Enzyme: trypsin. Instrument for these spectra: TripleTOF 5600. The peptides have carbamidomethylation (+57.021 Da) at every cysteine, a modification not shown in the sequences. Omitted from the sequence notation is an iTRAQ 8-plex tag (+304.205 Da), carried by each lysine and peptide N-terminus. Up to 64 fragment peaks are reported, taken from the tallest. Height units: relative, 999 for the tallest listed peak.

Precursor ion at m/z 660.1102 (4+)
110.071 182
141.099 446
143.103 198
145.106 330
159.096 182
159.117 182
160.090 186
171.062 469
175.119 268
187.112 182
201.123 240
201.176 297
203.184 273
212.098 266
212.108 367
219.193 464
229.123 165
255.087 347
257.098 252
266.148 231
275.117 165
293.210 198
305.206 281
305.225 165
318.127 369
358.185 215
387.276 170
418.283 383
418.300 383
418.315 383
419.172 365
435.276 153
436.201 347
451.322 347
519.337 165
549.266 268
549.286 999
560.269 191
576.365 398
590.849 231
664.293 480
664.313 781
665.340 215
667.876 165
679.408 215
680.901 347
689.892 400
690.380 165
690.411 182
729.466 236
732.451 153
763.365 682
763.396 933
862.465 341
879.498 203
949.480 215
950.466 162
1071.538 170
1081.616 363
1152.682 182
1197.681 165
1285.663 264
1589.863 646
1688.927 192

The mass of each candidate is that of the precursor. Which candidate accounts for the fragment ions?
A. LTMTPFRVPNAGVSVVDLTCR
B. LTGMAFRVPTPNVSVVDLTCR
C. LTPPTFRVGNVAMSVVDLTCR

(B)
The b and y ions that match come to 10 for A, 14 for B and 9 for C.

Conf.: firm, 99%
Assigned peaks: 175.119 [y1], 318.127 [y2-NH3], 418.300 [b1], 419.172 [y3-NH3], 436.201 [y3], 519.337 [b2], 549.286 [y4], 576.365 [b3], 590.849 [b8++], 664.313 [y5], 680.901 [b10-H2O++], 689.892 [b10++], 763.365 [y6], 879.498 [b14-H2O++], 949.480 [y8], 1081.616 [b7], 1589.863 [b12], 1688.927 [b13]